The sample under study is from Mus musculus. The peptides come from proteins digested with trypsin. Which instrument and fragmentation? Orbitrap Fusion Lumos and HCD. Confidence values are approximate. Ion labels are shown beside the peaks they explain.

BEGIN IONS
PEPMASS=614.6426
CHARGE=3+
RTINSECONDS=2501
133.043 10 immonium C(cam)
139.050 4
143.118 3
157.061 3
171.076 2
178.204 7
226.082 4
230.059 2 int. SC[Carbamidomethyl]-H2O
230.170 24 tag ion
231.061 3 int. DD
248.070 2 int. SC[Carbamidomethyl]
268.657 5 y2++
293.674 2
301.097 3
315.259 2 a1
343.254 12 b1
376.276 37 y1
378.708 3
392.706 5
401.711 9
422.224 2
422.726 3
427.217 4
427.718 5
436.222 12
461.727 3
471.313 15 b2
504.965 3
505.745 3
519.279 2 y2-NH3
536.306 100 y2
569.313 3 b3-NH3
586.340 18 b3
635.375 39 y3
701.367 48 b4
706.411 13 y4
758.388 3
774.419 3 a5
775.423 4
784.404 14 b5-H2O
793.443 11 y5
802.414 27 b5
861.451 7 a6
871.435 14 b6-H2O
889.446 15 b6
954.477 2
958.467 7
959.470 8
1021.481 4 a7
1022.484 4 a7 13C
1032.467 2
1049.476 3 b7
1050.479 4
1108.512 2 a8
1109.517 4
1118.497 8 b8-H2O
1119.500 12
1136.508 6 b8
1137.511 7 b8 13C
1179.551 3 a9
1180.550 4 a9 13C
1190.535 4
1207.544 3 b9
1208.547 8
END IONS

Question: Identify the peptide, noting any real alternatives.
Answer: [TMT6plex]-LQDDTSC[Carbamidomethyl]SAVC[Carbamidomethyl]K[TMT6plex]
Posterior probability: 99%

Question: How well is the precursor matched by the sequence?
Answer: The m/z calculates to 614.6428, so the error is -0.3 ppm.

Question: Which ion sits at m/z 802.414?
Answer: mz=802.414; ion=b5; description=the first 5 residues (LQDDT), charge 1+

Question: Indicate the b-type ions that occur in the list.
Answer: b1, b2, b3, b4, b5, b6, b7, b8 and b9.